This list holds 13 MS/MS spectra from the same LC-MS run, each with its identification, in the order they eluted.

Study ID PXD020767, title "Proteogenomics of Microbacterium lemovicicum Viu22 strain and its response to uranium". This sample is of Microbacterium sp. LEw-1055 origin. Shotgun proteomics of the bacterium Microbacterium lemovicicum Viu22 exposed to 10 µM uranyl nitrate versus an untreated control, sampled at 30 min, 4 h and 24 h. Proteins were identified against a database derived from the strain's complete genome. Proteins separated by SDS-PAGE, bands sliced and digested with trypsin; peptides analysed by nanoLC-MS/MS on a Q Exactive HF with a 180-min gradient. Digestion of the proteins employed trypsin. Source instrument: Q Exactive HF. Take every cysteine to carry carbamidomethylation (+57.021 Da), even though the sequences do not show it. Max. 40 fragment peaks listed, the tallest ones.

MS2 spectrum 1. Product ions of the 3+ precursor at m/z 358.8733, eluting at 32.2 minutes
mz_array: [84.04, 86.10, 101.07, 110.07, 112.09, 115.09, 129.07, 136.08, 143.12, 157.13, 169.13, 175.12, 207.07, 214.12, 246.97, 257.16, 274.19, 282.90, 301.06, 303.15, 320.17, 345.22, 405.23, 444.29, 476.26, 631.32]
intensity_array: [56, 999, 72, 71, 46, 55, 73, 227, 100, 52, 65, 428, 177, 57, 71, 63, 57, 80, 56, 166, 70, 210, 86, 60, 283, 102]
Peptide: YRPVDVAVR
Conf.: 99%
Precursor error: -0.1 ppm | Precursor neutral mass: 1073.598 Da | Order not fixed by the main ion series: Y1-R2, P3-D5
Ions assigned: y1 (175.12), y2 (274.19), y3 (345.22), y4 (444.29), b2 (320.17), b5 (631.32), y2-NH3 (257.16), b2-NH3 (303.15), imm R-NH3 (112.09), imm Y (136.08)

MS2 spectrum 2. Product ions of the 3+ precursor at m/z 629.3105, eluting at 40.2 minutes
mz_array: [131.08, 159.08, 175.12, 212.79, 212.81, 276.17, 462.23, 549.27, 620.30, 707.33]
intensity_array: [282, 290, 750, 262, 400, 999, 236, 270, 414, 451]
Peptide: SGPWVRPGENVSASGETR
Conf.: 90%
Precursor error: +1.0 ppm | Precursor neutral mass: 1884.910 Da | Order not fixed by the main ion series: S1-V11, A13-S14, G15-E16
Ions assigned: y1 (175.12), y2 (276.17), y4 (462.23), y6 (620.30), y7 (707.33), int. SA-CO (131.08), int. SA (159.08)

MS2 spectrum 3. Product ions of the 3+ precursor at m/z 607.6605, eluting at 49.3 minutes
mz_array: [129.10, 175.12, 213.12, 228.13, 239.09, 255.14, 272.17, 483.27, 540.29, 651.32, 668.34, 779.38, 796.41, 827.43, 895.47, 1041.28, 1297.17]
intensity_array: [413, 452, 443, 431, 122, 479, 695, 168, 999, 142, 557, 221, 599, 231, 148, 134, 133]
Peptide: GKEGDIVAGVVQQGPNPR
Conf.: 90%
Precursor error: +3.1 ppm | Precursor neutral mass: 1819.960 Da | Order not fixed by the main ion series: G1-G9, P15-N16
Ions assigned: y1 (175.12), y2 (272.17), y4 (483.27), y5 (540.29), y6 (668.34), y7 (796.41), y8 (895.47), b9 (827.43), y2-NH3 (255.14), y6-NH3 (651.32), y7-NH3 (779.38), int. VQ (228.13)

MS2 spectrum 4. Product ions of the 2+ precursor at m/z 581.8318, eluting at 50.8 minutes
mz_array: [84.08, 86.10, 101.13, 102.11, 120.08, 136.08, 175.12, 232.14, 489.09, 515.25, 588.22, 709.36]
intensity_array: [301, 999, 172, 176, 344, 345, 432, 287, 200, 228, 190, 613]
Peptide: LGVIAPPPADGR
Conf.: 90%
Precursor error: -1.3 ppm | Precursor neutral mass: 1161.649 Da | Order not fixed by the main ion series: L1-A5, P8-D10
Ions assigned: y1 (175.12), y2 (232.14), y5 (515.25), y7 (709.36), imm L/I (86.10)

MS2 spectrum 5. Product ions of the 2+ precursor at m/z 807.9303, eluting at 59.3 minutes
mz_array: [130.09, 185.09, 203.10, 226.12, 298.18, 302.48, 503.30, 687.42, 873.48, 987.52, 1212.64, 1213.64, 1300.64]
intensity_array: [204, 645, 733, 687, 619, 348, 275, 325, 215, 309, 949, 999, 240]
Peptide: TTLSPQNADAIQLSR
Conf.: 90%
Precursor error: +5.4 ppm | Precursor neutral mass: 1613.846 Da | Order not fixed by the main ion series: L3-S4, P5-Q6, A8-D9, A10-I11, Q12-R15
Ions assigned: y4 (503.30), y6 (687.42), y8 (873.48), y9 (987.52), y11 (1212.64), b2 (203.10), b2-H2O (185.09), b3-H2O (298.18), int. PQ (226.12), y11 iso1 (1213.64)

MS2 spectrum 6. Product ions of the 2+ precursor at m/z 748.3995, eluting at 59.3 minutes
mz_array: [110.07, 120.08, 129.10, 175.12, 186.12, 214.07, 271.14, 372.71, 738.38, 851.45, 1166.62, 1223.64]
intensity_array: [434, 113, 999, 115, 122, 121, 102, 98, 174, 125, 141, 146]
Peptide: SGKGPAFIEAVTYR
Conf.: 90%
Precursor error: +0.9 ppm | Precursor neutral mass: 1494.784 Da | Order not fixed by the main ion series: S1-K3, P5-I8, E9-Y13
Ions assigned: y1 (175.12), y6 (738.38), y10 (1166.62), y11 (1223.64), imm F (120.08)

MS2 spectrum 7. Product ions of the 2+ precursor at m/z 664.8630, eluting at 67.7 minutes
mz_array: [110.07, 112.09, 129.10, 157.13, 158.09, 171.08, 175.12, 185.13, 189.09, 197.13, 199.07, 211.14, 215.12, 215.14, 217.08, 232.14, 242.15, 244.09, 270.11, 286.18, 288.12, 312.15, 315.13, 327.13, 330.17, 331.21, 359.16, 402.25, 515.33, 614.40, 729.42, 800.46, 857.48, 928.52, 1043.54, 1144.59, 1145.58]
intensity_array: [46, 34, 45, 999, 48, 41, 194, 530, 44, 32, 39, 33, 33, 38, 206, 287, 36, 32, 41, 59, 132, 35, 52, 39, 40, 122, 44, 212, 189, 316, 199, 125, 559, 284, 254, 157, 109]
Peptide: ALTDAGADVIAVGR
Conf.: 99%
Precursor error: +1.4 ppm | Precursor neutral mass: 1327.711 Da | Order not fixed by the main ion series: A1-L2
Ions assigned: y1 (175.12), y2 (232.14), y3 (331.21), y4 (402.25), y5 (515.33), y6 (614.40), y7 (729.42), y8 (800.46), y9 (857.48), y10 (928.52), y11 (1043.54), y12 (1144.59), b2 (185.13), b3 (286.18), y1-NH3 (158.09), y2-NH3 (215.12), a2 (157.13), int. TD-CO (189.09), int. LT-H2O (197.13), int. TD-H2O (199.07), int. LT (215.14), int. TD (217.08), int. DAG (244.09), int. TDA-H2O (270.11), int. TDA (288.12), int. LTD-H2O (312.15), int. DAGA (315.13), int. LTD (330.17), imm R-NH3 (112.09)

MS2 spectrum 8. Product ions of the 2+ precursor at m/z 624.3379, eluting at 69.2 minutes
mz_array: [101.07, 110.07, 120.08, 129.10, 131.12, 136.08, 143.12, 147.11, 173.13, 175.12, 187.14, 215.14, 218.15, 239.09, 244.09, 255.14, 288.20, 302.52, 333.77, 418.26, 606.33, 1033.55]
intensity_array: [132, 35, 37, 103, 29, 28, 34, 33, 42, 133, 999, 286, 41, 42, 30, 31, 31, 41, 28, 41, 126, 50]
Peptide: TLVDNVGMSLAK
Conf.: 90%
Precursor error: +1.7 ppm | Precursor neutral mass: 1246.661 Da | Order not fixed by the main ion series: T1-L2, V3-V6, G7-M8, S9-L10
Ions assigned: y1 (147.11), y2 (218.15), y4 (418.26), y6 (606.33), y10 (1033.55), b2 (215.14), y1-H2O (129.10), a2 (187.14)

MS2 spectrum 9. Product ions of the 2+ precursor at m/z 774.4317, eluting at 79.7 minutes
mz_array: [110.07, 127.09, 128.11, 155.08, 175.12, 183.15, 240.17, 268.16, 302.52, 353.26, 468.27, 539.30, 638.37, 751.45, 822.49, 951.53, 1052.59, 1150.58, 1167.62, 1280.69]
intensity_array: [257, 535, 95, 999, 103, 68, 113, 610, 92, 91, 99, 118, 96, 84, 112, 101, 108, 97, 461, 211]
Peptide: GPLIDTEALVAHVGR
Conf.: 99%
Precursor error: +1.4 ppm | Precursor neutral mass: 1546.849 Da | Order not fixed by the main ion series: G1-P2, H12-G14
Ions assigned: y1 (175.12), y4 (468.27), y5 (539.30), y6 (638.37), y7 (751.45), y8 (822.49), y9 (951.53), y10 (1052.59), y11 (1167.62), y12 (1280.69), b2 (155.08), b3 (268.16), y11-NH3 (1150.58), a2 (127.09), a3 (240.17), imm H (110.07)

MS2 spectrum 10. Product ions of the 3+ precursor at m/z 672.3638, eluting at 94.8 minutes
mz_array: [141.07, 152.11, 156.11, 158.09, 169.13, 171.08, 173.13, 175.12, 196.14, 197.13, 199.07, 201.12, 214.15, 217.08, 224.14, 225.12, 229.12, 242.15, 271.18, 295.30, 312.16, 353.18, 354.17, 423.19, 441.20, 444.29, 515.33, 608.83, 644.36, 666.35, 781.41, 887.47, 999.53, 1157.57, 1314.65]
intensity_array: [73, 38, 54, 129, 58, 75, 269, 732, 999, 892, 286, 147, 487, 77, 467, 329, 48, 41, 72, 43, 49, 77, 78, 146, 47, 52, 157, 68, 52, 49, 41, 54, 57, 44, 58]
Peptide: QLESLLDSLSEREAGVIR
Conf.: 90%
Precursor error: +0.0 ppm | Precursor neutral mass: 2014.070 Da | Order not fixed by the main ion series: Q1-L2, E3-L6, S8-L9, S10-R12, G15-I17
Ions assigned: y1 (175.12), y4 (444.29), y5 (515.33), y6 (644.36), y11²⁺ (608.83), y12²⁺ (666.35), y16²⁺ (887.47), b2 (242.15), b9 (999.53), y1-NH3 (158.09), y2-NH3 (271.18), y12-NH3 (1314.65), b2-H2O (224.14), b2-NH3 (225.12), b3-H2O (353.18), b3-NH3 (354.17), b4-NH3 (441.20), b7-H2O (781.41), a2 (214.15), int. SL-CO (173.13), int. ES-H2O (199.07), int. SL (201.12), int. ES (217.08), int. LD (229.12)

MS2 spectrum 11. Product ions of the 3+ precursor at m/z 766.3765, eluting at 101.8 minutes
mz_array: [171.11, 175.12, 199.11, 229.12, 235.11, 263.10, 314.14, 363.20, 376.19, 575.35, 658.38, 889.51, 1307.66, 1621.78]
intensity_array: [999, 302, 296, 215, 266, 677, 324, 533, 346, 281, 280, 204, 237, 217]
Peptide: AVFDLMPTDTSDDWKVISTR
Conf.: 90%
Precursor error: +1.4 ppm | Precursor neutral mass: 2296.108 Da | Order not fixed by the main ion series: A1-V2, F3-D9, T10-K15, V16-I17, S18-T19
Ions assigned: y1 (175.12), y3 (363.20), y5 (575.35), y11 (1307.66), b2 (171.11), int. PT (199.11), int. DL (229.12), int. FD-CO (235.11), int. FD (263.10), int. PTD (314.14), int. FDL (376.19)

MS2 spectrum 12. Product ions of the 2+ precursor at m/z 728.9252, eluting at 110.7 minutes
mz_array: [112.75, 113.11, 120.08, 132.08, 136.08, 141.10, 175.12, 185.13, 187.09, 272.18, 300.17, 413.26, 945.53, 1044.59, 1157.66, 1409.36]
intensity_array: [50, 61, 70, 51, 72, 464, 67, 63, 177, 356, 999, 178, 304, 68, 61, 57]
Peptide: LWIVPSELTSALK
Conf.: 90%
Precursor error: +1.5 ppm | Precursor neutral mass: 1455.836 Da | Order not fixed by the main ion series: L1-W2, P5-K13
Ions assigned: y9 (945.53), y10 (1044.59), y11 (1157.66), b2 (300.17), b3 (413.26), a2 (272.18), int. AL (185.13)

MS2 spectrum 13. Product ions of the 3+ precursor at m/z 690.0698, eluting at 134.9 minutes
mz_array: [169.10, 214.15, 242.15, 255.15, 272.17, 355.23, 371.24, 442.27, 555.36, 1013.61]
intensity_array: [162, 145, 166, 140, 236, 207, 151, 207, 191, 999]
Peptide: QLLPALGSFQPTFLLAVPR
Conf.: 90%
Precursor error: -0.2 ppm | Precursor neutral mass: 2067.188 Da | Order not fixed by the main ion series: Q1-L2, P4-Q10, P11-L14, P18-R19
Ions assigned: y2 (272.17), y3 (371.24), y4 (442.27), y5 (555.36), y9 (1013.61), b2 (242.15), b3 (355.23), y2-NH3 (255.15), a2 (214.15), int. PA (169.10)